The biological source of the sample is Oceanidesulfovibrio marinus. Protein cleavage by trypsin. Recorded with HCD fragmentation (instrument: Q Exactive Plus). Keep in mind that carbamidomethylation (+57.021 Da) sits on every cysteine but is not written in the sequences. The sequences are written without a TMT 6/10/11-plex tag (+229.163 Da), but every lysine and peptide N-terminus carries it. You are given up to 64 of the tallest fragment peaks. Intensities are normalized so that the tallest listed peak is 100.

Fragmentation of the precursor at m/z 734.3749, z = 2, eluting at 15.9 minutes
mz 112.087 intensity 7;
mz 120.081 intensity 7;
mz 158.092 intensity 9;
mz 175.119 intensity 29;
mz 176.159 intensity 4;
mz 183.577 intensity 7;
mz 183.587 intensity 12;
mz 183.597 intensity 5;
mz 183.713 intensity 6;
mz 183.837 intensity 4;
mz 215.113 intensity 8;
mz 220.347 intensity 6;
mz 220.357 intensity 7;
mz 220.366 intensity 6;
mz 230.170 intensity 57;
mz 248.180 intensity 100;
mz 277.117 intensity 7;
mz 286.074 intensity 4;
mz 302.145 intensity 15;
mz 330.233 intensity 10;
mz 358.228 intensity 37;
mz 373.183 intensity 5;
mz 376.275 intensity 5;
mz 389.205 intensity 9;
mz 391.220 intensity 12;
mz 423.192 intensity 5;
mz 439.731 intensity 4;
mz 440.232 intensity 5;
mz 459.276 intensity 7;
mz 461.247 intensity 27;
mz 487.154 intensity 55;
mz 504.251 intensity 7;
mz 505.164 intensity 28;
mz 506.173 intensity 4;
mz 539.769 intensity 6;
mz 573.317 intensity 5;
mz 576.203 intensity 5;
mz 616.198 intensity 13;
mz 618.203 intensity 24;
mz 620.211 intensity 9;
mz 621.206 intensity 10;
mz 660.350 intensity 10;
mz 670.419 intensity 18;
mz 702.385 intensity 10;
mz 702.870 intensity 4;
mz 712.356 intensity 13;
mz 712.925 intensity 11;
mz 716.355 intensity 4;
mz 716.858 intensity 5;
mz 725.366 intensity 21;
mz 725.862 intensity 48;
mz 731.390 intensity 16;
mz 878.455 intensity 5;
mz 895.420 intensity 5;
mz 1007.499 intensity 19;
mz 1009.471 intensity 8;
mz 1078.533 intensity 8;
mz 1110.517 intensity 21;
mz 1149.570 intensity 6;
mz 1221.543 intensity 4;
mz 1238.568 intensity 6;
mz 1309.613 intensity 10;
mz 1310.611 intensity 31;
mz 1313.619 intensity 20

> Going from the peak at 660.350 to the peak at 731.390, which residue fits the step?
The match is alanine (A): gap 71.040, residue mass 71.037.

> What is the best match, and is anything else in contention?
QTNSAFEAASGR (confident, 99%)

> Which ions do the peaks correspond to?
{"175.119": "y1 +R", "461.247": "y5", "895.420": "y9", "1009.471": "y10 +N", "1110.517": "y11 +T", "358.228": "b1 +Q", "459.276": "b2 +T", "573.317": "b3 +N", "660.350": "b4 +S", "731.390": "b5 +A", "878.455": "b6 +F", "1007.499": "b7 +E", "1078.533": "b8 +A", "1149.570": "b9 +A", "158.092": "y1-NH3", "215.113": "y2-NH3", "302.145": "y3-NH3", "373.183": "y4-NH3", "330.233": "a1", "725.366": "prec-H2O++", "725.862": "prec-NH3++", "112.087": "R-NH3 immonium", "120.081": "F immonium", "230.170": "intact tag"}

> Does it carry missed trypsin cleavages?
No missed cleavages.

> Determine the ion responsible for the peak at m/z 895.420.
Identity of m/z 895.420: y9 - the last 9 residues (SAFEAASGR), charge 1+.